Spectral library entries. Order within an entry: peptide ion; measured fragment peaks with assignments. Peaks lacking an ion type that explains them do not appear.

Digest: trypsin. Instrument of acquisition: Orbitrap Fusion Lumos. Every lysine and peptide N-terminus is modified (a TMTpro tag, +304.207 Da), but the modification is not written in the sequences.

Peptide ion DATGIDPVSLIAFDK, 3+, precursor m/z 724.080
229.118 3 int. ID
266.149 33 int. PVS-H2O
284.160 8 int. PVS
305.214 5 tag ion
420.241 12 b(1)
451.318 30 y(1)
491.276 6 b(2)
566.346 27 y(2)
592.326 5 b(3)
649.347 18 b(4)
713.415 40 y(3)
762.430 27 b(5)
784.450 37 y(4)
859.448 6 b(6)-H2O
876.000 6 y(14)++
877.456 100 b(6)
897.535 9 y(5)
1073.575 6 b(8)
1097.650 3 y(7)
1142.594 20 b(9)-H2O
1160.616 3 b(9)
1255.689 3 b(10)-H2O
Conf.: high

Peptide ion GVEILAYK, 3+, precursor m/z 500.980
136.076 15 imm Y
201.123 3 int. VE-CO
229.118 4 int. VE
305.214 11 tag ion
307.696 4 y(2)++
362.234 4 b(1)
451.320 91 y(1)
461.304 15 b(2)
562.352 8 a(3)
590.347 100 b(3)
614.383 42 y(2)
675.436 12 a(4)
685.420 26 y(3)
703.431 77 b(4)
798.505 4 y(4)
816.513 9 b(5)
887.551 4 b(6)
Conf.: high

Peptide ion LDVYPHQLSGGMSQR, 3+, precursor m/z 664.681
136.075 29 imm Y
207.124 14 int. PH-CO
235.118 25 int. PH
266.124 6 int. HQ
286.152 2 y(2)-NH3
305.215 4 tag ion
363.177 13 int. PHQ
373.183 5 y(3)-NH3
390.209 4 y(3)
390.303 3 a(1)
418.298 7 b(1)
473.231 5 y(9)-H2O++
476.262 2 int. PHQL
515.287 17 b(6)++
533.325 63 b(2)
550.765 18 y(10)++
579.318 13 b(7)++
599.291 15 y(11)++
604.399 7 a(3)
632.394 77 b(3)
635.290 18 y(6)
659.005 4 parent-NH3+++
704.315 2 y(7)-H2O
705.299 3 y(7)-NH3
722.324 56 y(7)
736.399 4 b(11)++
767.461 16 a(4)
795.456 100 b(4)
817.397 4 y(8)-H2O
818.387 2 y(8)-NH3
835.406 61 y(8)
892.502 3 b(5)
945.461 7 y(9)-H2O
946.439 15 y(9)-NH3
963.465 60 y(9)
1029.570 5 b(6)
1083.498 2 y(10)-NH3
1100.525 23 y(10)
1180.555 5 y(11)-NH3
1197.576 37 y(11)
1360.646 5 y(12)
1574.735 2 y(14)
Conf.: high

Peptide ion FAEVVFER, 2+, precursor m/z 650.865
175.118 87 y(1)
287.135 8 y(2)-NH3
300.154 8 int. AEV
304.161 13 y(2)
305.213 24 tag ion
399.223 8 int. AEVV
424.287 15 a(1)
434.202 25 y(3)-NH3
451.228 15 y(3)
452.282 33 b(1)
523.319 17 b(2)
533.270 7 y(4)-NH3
550.298 15 y(4)
723.435 10 a(4)
751.428 100 b(4)
778.406 17 y(6)
849.440 37 y(7)
850.498 67 b(5)
Conf.: high